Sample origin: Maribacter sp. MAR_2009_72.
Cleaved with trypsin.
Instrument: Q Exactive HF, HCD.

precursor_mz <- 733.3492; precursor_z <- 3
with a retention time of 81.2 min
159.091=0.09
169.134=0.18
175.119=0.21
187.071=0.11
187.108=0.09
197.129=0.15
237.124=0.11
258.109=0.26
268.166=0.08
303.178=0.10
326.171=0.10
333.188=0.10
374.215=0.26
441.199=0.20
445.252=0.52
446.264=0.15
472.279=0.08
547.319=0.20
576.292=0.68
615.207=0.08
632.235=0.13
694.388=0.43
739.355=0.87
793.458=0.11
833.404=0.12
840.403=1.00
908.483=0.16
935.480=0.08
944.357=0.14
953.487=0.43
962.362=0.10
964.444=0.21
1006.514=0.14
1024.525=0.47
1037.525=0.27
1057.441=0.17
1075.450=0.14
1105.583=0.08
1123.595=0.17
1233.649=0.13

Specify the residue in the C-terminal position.
Arginine, R.

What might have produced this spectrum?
{"ADAMNEWGSIVALTYMAAQR": "99%"}

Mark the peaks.
imm W 159.091, y1 175.119, b2 187.071, b3 258.109, y2 303.178, y3 374.215, y4 445.252, y5 576.292, b6-NH3 615.207, b6 632.235, y6 739.355, y7 840.403, y8-H2O 935.480, b9-H2O 944.357, y8 953.487, b9 962.362, y9-H2O 1006.514, y9 1024.525, b10-H2O 1057.441, b10 1075.450, y10-H2O 1105.583, y10 1123.595

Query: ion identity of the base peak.
The ion at m/z 840.403 is y7, corresponding to the last 7 residues (TYMAAQR), charge 1+.

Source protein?
Enoyl-[acyl-carrier-protein] reductase [NADH] (SAMN05192540_3339, A0A1H4T2U1, Maribacter dokdonensis), residues 136 to 155.

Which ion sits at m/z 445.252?
The ion observed at m/z 445.252 is y4. It represents the last 4 residues (AAQR), charge 1+.